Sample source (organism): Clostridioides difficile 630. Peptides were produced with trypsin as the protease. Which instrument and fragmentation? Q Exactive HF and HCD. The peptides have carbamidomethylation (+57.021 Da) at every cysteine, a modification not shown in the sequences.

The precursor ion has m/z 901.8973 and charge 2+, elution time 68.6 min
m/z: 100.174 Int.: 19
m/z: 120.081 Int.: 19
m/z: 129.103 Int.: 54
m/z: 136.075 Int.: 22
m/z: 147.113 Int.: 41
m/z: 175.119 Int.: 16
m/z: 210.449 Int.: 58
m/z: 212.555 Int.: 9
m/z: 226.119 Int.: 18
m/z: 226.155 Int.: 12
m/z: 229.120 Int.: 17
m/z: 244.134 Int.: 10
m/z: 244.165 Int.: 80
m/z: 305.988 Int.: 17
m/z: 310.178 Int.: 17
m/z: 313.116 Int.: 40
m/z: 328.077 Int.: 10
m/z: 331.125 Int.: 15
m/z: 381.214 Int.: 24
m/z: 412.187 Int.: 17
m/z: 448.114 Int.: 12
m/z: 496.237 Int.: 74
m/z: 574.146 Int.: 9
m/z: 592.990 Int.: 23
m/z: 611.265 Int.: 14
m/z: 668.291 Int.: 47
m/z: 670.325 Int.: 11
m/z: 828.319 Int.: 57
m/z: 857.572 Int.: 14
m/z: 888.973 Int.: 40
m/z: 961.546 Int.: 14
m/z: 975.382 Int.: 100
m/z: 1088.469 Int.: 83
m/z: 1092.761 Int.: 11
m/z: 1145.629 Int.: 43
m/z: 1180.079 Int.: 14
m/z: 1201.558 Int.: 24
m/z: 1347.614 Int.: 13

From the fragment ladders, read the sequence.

Precursor m/z 901.8973, charge 2+, neutral mass 1801.780 Da.

We read the y series from the C-terminus, starting from water plus a proton (19.018):
y1 147.113: +128.095 = K
y2 310.178: +163.065 = Y
y3 381.214: +71.036 = A
y4 496.237: +115.023 = D
y5 611.265: +115.028 = possibly D
y6 668.291: +57.026 = G
y7 828.319: +160.028 = C(+57.02)
y8 975.382: +147.063 = F
y9 1088.469: +113.087 = L/I
y10 1201.558: +113.089 = L/I
The gap from the last y ion to the whole peptide (MH+) is 601.23, which corresponds to a gap of unknown composition

The steps fix {601.23}LLFCG{115.028}DAYK, where a mass stands for residues that they leave open. Mass does not tell L from I, so L stands for either.

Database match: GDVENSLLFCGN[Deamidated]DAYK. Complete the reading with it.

601.23: GDVENS, 601.234 by calculation
115.028: N[Deamidated], 115.027 by calculation
The peptide's calculated mass is 1801.783 Da.

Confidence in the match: confident, 98%
Fragment matches: 147.11: y(1), 310.18: y(2), 381.21: y(3), 496.24: y(4), 611.27: y(5), 668.29: y(6), 828.32: y(7), 975.38: y(8), 1088.47: y(9), 1201.56: y(10), 129.10: y(1)-H2O, 229.12: int VE, 313.12: int ENS-H2O, 331.13: int ENS, 448.11: int CGN[Deamidated]D, 120.08: Imm-F, 136.08: Imm-Y